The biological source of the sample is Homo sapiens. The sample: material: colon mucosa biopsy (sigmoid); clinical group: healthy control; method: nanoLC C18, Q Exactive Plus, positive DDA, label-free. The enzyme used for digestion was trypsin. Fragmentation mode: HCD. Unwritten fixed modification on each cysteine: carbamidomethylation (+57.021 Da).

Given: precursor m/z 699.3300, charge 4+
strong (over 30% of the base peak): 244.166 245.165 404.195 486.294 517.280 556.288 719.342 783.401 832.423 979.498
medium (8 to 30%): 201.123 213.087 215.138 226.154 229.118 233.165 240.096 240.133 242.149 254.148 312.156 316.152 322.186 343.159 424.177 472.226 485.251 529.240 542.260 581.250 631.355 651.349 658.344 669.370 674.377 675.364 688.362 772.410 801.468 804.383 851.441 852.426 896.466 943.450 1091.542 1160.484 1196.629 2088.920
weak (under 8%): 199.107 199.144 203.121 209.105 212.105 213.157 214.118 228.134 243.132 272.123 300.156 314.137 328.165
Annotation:
- 244.17: y2
- 404.20: y3
- 517.28: y4
- 719.34: y6
- 832.42: y7
- 979.50: y8
- 322.19: b3
- 485.25: b4
- 243.13: b4++
- 556.29: b5
- 669.37: b6
- 783.40: b7
- 943.45: b8
- 472.23: b8++
- 1160.48: b10
- 226.15: y2-H2O
- 651.35: b6-H2O
- 201.12: internal IS
- 214.12: internal GGV
- 228.13: internal LN
- 229.12: internal VE
- 242.15: internal GLA
- 316.15: internal ISD
- 343.16: internal GGVE
Peptide matches:
* AIHYALNCCGLAGGVEQ(+0.98)FISDICPK (prob. 65%)
* AIHYALNCCGLAGGVEQFISDICPK as its M+1 isotope (prob. 35%)
Source protein: CD9 antigen (CD9, P21926)